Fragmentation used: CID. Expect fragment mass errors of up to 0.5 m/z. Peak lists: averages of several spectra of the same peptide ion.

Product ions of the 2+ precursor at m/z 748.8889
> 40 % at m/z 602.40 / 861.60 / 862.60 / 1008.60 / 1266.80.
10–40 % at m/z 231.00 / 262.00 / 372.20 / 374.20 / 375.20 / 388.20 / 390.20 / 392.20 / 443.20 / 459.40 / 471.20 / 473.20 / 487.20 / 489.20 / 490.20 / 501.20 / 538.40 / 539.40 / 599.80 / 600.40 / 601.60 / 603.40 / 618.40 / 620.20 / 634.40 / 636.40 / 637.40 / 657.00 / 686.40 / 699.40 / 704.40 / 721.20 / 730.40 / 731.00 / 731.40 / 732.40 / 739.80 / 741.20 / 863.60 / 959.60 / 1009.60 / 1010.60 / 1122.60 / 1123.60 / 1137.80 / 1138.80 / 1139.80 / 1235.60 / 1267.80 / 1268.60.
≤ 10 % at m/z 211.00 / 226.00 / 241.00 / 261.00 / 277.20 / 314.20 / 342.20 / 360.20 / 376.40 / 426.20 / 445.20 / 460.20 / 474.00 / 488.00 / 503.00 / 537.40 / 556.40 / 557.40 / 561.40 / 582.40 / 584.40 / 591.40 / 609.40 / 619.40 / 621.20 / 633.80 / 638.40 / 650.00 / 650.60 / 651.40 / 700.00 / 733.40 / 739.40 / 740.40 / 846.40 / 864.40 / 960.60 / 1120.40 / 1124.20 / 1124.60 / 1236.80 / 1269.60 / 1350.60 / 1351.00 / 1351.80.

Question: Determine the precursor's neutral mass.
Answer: The expression (m/z − 1.00728) × 2 evaluates to 1495.763 Da.

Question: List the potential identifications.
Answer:
1. VMEEFLPLYLDK: confident

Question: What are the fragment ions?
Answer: 375.20: y3+ +LDK; 538.40: y4+ +Y; 651.40: y5+ +L; 861.60: y7+ +LP; 1008.60: y8+ +F; 1137.80: y9+ +E; 1266.80: y10+ +E; 699.40: y11++ +M; 231.00: b2+ +VM; 360.20: b3+ +E; 489.20: b4+ +E; 636.40: b5+ +F; 846.40: b7+ +LP; 959.60: b8+ +L; 1122.60: b9+ +Y; 1235.60: b10+ +L; 1350.60: b11+ +D; 342.20: b3-H2O+; 471.20: b4-H2O+; 618.40: b5-H2O+; 739.80: p-H2O++; 376.40: y3+ 13C; 490.20: b4+ 13C; 539.40: y4+ 13C; 619.40: b5-H2O+ 13C; 862.60: y7+ 13C; 960.60: b8+ 13C; 1009.60: y8+ 13C; 1123.60: b9+ 13C; 1138.80: y9+ 13C; 1267.80: y10+ 13C